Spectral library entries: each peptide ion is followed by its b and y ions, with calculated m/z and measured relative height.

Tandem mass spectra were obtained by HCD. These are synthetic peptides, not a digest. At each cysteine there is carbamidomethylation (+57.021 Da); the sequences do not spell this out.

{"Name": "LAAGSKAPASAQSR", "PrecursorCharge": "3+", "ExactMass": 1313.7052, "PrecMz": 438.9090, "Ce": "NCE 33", "peak_mz": [175.119, 185.128, 256.166, 262.151, 358.688, 390.210, 394.206, 458.254, 461.247, 501.770, 530.281, 548.279, 565.799, 599.351, 601.318, 619.316, 716.369, 787.406, 915.501], "intensity": [40, 250, 10, 30, 70, 60, 10, 40, 50, 10, 40, 150, 140, 20, 150, 90, 999, 350, 30], "ann": ["y1", "b2", "b3", "y2", "y7 2+", "y3", "y8 2+", "y9 2+", "y4", "y10 2+", "y11 2+", "y5", "y12 2+", "b7", "y13 2+", "y6", "y7", "y8", "y9"]}

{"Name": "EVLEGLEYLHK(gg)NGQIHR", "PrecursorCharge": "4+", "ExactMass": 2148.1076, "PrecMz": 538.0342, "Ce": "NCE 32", "peak_mz": [175.119, 229.118, 312.178, 425.262, 460.581, 483.765, 503.595, 552.294, 560.297, 603.311, 608.837, 610.342, 690.368, 713.372, 724.385, 754.889, 811.432, 839.942, 904.464, 966.523, 1103.582], "intensity": [979, 240, 260, 230, 120, 150, 110, 609, 170, 120, 330, 150, 799, 110, 270, 999, 170, 949, 340, 310, 110], "ann": ["y1", "b2", "y2", "y3", "y10 3+", "y7 2+", "y11 3+", "y8 2+", "y13 3+", "y14 3+", "y9 2+", "y5", "y10 2+", "b11 2+", "y6", "y11 2+", "y12 2+", "y13 2+", "y14 2+", "y7", "y8"]}

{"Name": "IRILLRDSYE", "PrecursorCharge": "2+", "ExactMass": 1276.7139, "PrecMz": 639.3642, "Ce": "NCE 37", "peak_mz": [148.060, 270.192, 311.124, 383.277, 440.790, 484.306, 496.361, 565.838, 582.822, 609.445, 669.284, 765.546, 782.368, 895.452, 1008.536], "intensity": [229, 313, 205, 217, 999, 180, 277, 156, 229, 313, 132, 24, 313, 566, 987], "ann": ["y1", "b2", "y2", "b3", "b7 2+", "b8 2+", "b4", "b9 2+", "y9 2+", "b5", "y5", "b6", "y6", "y7", "y8"]}

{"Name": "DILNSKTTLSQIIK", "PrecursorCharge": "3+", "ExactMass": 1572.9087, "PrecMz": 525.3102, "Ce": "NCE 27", "peak_mz": [147.113, 229.118, 260.197, 342.202, 373.281, 501.340, 516.327, 559.843, 588.372, 616.864, 673.406, 701.456, 802.503, 873.468, 903.551, 1118.678], "intensity": [40, 220, 40, 20, 10, 10, 30, 70, 100, 290, 999, 40, 40, 10, 70, 10], "ann": ["y1", "b2", "y2", "b3", "y3", "y4", "y9 2+", "y10 2+", "y5", "y11 2+", "y12 2+", "y6", "y7", "b8", "y8", "y10"]}

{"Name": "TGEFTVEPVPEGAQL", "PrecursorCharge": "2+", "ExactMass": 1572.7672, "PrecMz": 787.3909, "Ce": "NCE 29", "peak_mz": [132.102, 159.076, 260.160, 288.119, 388.219, 435.187, 517.262, 536.235, 614.314, 635.304, 713.383, 764.346, 810.436, 861.399, 939.478, 960.467, 1186.563, 1314.621], "intensity": [80, 50, 180, 160, 30, 90, 30, 70, 999, 110, 40, 130, 240, 60, 120, 220, 30, 60], "ann": ["y1", "b2", "y2", "b3", "y4", "b4", "y5", "b5", "y6", "b6", "y7", "b7", "y8", "b8", "y9", "b9", "b11", "b13"]}

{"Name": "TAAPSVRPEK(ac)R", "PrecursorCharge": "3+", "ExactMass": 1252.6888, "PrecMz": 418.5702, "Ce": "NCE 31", "peak_mz": [173.092, 175.119, 244.129, 345.224, 413.748, 457.264, 505.791, 541.309, 571.320, 576.828], "intensity": [360, 60, 40, 60, 60, 260, 999, 919, 130, 390], "ann": ["b2", "y1", "b3", "y2", "y6 2+", "y7 2+", "y8 2+", "y9 2+", "y4", "y10 2+"]}

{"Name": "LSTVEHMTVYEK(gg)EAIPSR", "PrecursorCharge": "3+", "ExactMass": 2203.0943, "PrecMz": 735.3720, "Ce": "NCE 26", "peak_mz": [175.119, 201.123, 262.151, 359.204, 401.239, 457.756, 472.288, 499.752, 522.278, 543.325, 603.809, 667.341, 672.367, 766.874, 798.381, 831.396, 837.917, 866.914, 899.429, 902.438, 914.505, 923.456, 998.498, 1002.496, 1043.548, 1046.012, 1161.561, 1206.611, 1290.604], "intensity": [80, 110, 40, 999, 30, 190, 220, 30, 120, 450, 150, 130, 569, 70, 90, 140, 100, 130, 120, 90, 170, 190, 310, 100, 110, 130, 180, 90, 190], "ann": ["y1", "b2", "y2", "y3", "b4", "y7 2+", "y4", "b9 2+", "y8 2+", "y5", "y9 2+", "b6", "y6", "b12 2+", "b7", "b13 2+", "y13 2+", "b14 2+", "b8", "y14 2+", "y7", "b15 2+", "b9", "y16 2+", "y8", "y17 2+", "b10", "y9", "b11"]}